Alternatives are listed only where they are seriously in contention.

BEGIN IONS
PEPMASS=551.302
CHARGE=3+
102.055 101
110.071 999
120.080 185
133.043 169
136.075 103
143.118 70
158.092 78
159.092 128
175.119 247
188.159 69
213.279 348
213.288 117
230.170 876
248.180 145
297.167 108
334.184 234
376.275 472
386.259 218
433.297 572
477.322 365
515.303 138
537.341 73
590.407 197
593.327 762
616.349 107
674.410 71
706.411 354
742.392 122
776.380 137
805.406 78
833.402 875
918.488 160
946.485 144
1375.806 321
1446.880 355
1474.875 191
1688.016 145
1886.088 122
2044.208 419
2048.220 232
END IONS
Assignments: 376.275 = y1; 433.297 = y2; 593.327 = y3; 297.167 = y3++; 706.411 = y4; 386.259 = b2; 515.303 = b3; 616.349 = b4; 776.380 = b5; 833.402 = b6; 946.485 = b7; 805.406 = a6; 918.488 = a7; 102.055 = immonium E; 133.043 = immonium C(cam); 230.170 = tag ion
ID: [+229.1629]-GVETC[+57.0215]GILC[+57.0215]GK[+229.1629] (99%)
Modifications: a TMT 6/10/11-plex tag on the N-terminus, carbamidomethylation on C5, carbamidomethylation on C9 and a TMT 6/10/11-plex tag on K11
Share of listed intensity explained: 50%
Bonds covered: 9 of 10
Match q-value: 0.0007
Protein: STAM-binding protein (STAMBP, O95630)
Species: Homo sapiens
Observed mass: 1650.884 Da

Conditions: Sample from Homo sapiens. The sample: material: esophageal biopsy; multiplexed: Barrett's esophagus, paired adjacent normal and non-Barrett's control biopsies. The proteins were cleaved with trypsin. Instrument of acquisition: Q Exactive HF-X. Processing: isotope clusters collapsed and converted to charge 1; other peaks left as measured.